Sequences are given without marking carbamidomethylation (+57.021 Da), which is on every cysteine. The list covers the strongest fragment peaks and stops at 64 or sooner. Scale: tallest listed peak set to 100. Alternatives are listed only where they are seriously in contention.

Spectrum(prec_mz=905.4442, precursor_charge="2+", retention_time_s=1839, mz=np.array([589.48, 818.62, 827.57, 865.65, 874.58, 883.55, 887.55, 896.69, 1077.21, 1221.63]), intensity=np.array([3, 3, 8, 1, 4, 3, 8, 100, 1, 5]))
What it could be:
- SRTASLSSATSGDGNRSR, 0.60
Explained peaks: 589.48 = y_5 | 1221.63 = b_13 | 818.62 = b_17 2+ | 896.69 = precursor-H2O 2+

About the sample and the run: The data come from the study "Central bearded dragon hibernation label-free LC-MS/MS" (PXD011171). The analysed material came from Pogona vitticeps. Protein digestion was performed with trypsin. The mass spectrometer used for acquisition was Orbitrap Fusion Lumos. MS2 resolution: low (0.5 m/z tolerance).